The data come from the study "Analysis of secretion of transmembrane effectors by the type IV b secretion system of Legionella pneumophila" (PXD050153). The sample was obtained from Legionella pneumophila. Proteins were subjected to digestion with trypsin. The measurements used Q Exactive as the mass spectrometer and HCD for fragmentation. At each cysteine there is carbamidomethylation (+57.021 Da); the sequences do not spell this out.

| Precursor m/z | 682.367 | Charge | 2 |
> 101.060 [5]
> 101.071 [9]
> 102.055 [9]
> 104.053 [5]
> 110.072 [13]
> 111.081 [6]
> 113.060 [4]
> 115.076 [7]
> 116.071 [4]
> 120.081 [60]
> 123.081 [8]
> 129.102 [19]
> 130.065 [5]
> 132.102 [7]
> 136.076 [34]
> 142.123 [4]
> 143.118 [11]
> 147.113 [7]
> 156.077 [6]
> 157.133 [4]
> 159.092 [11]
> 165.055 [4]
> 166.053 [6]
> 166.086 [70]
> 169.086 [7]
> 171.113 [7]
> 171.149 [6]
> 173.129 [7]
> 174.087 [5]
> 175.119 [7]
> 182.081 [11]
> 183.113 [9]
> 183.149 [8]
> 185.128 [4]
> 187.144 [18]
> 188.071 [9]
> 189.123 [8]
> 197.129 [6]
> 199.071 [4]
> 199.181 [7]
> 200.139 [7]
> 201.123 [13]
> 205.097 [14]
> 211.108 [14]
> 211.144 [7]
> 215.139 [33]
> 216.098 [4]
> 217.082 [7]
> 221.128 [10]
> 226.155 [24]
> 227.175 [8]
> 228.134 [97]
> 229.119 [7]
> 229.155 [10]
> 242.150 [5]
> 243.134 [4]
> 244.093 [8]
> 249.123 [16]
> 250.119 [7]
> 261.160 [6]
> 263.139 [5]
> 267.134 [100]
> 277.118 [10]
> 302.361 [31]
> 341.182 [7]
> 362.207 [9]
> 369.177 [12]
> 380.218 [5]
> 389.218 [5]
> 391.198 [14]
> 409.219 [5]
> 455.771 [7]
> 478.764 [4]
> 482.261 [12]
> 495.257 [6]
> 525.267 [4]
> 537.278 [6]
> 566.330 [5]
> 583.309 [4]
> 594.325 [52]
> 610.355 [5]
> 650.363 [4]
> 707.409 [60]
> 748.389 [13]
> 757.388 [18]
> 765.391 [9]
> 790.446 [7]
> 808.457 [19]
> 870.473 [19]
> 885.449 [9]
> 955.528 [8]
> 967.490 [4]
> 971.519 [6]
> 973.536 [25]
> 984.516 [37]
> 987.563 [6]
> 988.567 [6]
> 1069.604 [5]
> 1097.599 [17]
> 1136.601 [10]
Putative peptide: INYPKPDGVLTF
Probability: 99%
Theoretical neutral mass: 1362.7184 Da | Backbone bonds with an ion: 7 of 11
Peak annotations:
120.081  imm(F)
136.076  imm(Y)
166.086  y1
187.144  LT-28 internal
197.129  LT-18 internal
200.139  a2
211.108  b2-17
215.139  LT internal
226.155  PK internal
228.134  b2
249.123  y2-18
267.134  y2
341.182  KPD internal
362.207  y3-18
369.177  PDGV internal
380.218  y3
389.218  YPK internal
391.198  b3
482.261  PDGVL internal
495.257  PKPDG internal
583.309  PDGVLT internal
594.325  PKPDGV internal
748.389  y7
885.449  b8
955.528  y9-18
967.490  b9-17
973.536  y9
984.516  b9
1069.604  a10
1097.599  b10
1136.601  y10